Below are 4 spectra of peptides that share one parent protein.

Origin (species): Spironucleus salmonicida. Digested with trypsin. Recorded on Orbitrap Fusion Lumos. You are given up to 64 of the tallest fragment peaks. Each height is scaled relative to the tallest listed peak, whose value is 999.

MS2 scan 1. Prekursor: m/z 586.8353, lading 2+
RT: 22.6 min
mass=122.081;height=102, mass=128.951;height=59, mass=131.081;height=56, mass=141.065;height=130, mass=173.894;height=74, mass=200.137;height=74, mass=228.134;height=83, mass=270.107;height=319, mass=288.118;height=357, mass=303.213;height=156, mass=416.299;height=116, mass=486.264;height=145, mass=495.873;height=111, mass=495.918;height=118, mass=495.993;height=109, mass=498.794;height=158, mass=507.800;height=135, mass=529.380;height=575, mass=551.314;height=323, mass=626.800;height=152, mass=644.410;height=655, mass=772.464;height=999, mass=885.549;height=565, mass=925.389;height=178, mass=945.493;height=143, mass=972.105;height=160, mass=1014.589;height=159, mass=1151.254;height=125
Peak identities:
mz,ion
303.213,y2
416.299,y3
529.380,y4
644.410,y5
772.464,y6
885.549,y7
1014.589,y8
507.800,y8^2+
551.314,y9^2+
288.118,b3
498.794,y8-H2O^2+
141.065,b2-H2O
270.107,b3-H2O
131.081,a2
Proposed sequence: ASELQDIIRK
Reliability: high
Alternative assignments: none close

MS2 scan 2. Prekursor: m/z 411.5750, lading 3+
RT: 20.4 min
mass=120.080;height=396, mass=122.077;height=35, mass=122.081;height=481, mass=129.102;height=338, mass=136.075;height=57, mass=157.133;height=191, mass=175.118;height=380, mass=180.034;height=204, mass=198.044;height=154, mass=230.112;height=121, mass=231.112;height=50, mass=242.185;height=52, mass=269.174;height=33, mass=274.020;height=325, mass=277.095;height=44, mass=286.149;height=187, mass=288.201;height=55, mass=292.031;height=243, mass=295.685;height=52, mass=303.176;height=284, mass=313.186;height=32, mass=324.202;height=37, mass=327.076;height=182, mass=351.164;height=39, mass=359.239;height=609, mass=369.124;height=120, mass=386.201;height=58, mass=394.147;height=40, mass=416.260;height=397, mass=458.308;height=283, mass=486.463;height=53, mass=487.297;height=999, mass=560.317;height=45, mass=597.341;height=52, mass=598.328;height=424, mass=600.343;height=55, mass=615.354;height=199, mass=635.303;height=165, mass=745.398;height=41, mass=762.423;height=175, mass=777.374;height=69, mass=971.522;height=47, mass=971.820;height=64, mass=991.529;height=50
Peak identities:
mz,ion
175.118,y1
303.176,y2
416.260,y3
487.297,y4
615.354,y5
762.423,y6
991.529,y8
560.317,y9^2+
242.185,b2
286.149,y2-NH3
598.328,y5-NH3
745.398,y6-NH3
600.343,b5-H2O
230.112,int TQ
313.186,int QAL
120.080,imm. F
Proposed sequence: LKTQFQALQR
Reliability: high
Alternative assignments: none close

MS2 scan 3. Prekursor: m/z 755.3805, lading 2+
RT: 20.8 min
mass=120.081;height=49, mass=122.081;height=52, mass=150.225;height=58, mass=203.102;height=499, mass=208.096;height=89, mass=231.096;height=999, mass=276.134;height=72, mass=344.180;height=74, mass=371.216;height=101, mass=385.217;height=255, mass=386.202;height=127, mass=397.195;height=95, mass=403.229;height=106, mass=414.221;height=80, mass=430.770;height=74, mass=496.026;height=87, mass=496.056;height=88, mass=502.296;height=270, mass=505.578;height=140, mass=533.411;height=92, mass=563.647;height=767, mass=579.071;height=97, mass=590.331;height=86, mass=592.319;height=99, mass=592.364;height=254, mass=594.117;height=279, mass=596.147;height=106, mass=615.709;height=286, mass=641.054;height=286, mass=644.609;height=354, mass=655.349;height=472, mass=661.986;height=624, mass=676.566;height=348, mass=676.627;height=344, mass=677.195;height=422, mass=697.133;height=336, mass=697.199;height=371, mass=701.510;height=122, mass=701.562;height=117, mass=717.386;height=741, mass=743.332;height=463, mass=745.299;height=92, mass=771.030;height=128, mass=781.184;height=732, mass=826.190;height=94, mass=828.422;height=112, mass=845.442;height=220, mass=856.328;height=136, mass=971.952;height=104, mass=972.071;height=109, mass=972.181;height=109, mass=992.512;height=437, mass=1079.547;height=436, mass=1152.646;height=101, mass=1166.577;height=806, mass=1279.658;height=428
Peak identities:
mz,ion
403.229,y3
502.296,y4
717.386,y6
845.442,y7
992.512,y8
1079.547,y9
1166.577,y10
1279.658,y11
231.096,b2
344.180,b3
385.217,y3-H2O
386.202,y3-NH3
828.422,y7-NH3
414.221,y7-H2O^2+
203.102,a2
120.081,imm. F
Proposed sequence: TEISSFQSQVQQK
Reliability: high
Alternative assignments: none close

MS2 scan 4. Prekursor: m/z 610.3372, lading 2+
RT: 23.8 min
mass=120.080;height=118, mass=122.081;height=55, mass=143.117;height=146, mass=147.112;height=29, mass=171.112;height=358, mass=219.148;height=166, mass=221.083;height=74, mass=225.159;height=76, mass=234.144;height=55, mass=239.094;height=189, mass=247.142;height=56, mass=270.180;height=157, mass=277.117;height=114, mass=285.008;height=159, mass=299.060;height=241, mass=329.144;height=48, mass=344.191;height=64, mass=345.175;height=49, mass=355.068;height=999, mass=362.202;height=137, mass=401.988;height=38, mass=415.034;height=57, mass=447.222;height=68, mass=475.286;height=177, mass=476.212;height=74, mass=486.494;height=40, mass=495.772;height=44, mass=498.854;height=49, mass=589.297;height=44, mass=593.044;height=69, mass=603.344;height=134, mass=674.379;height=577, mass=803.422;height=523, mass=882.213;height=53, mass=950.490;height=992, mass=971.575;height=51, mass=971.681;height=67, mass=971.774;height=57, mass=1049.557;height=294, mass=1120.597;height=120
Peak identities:
mz,ion
147.112,y1
234.144,y2
362.202,y3
475.286,y4
603.344,y5
674.379,y6
803.422,y7
950.490,y8
1049.557,y9
1120.597,y10
171.112,b2
270.180,b3
344.191,y3-H2O
345.175,y3-NH3
143.117,a2
219.148,int VF-CO
247.142,int VF
277.117,int FE
329.144,int EAQ
447.222,int AVFE
476.212,int FEAQ
120.080,imm. F
Proposed sequence: VAVFEAQIQSK
Reliability: high
Alternative assignments: none close

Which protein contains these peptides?
Uncharacterized protein (SS50377_13697, V6LNY4).

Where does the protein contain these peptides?
LKTQFQALQR (54-63), VAVFEAQIQSK (499-509), TEISSFQSQVQQK (560-572), ASELQDIIRK (603-612).

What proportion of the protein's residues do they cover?
44 of 951 amino acid residues (5%).